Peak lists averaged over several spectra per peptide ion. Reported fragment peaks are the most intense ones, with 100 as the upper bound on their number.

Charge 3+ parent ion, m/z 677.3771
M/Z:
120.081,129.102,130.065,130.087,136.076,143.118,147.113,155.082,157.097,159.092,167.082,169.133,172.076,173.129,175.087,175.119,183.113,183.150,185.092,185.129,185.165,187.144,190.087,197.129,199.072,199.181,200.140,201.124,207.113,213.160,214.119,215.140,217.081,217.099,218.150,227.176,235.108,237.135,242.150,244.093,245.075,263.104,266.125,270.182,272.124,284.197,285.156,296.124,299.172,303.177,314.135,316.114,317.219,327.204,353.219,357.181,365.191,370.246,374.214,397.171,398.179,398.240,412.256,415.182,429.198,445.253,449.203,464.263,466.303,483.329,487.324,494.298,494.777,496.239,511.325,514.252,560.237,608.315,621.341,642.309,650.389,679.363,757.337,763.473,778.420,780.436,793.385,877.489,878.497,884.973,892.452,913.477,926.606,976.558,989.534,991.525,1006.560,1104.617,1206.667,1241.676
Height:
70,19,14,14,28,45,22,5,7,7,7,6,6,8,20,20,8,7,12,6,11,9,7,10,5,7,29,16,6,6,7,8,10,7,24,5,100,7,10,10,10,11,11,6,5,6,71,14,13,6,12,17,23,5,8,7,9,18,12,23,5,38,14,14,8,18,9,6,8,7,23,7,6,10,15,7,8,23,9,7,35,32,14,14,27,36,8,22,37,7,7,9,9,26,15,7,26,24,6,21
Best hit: AVNLLPSETVQDIYGIVAK
Match probability: 0.99
PTMs: none; Molecular formula: C92H152N22O29; Share of listed intensity explained: 41%; Bond coverage: 12 of 18; Residues the ladder does not order: A1-N3, P6-E8, T9-V10, G15-I16
Matched peaks: 129.102 (y1-18); 130.087 (y1-17); 136.076 (immonium Y); 143.118 (a2); 147.113 (y1); 200.140 (y2-18); 201.124 (y2-17); 218.150 (y2); 270.182 (internal GIV); 284.197 (internal IVA); 285.156 (b3); 296.124 (internal PSE-18); 314.135 (internal PSE); 317.219 (y3); 327.204 (internal VNL); 357.181 (internal QDI); 370.246 (a4); 398.240 (b4); 415.182 (internal PSET); 449.203 (internal DIYG); 483.329 (a5); 487.324 (y5); 494.298 (b5-17); 494.777 (y9-18^2); 511.325 (b5); 514.252 (internal PSETV); 642.309 (internal PSETVQ); 650.389 (y6); 763.473 (y7); 878.497 (y8); 989.534 (y9-17); 1006.560 (y9); 1206.667 (y11)

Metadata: Sample organism: Escherichia coli. The technique used to fragment the peptides was HCD.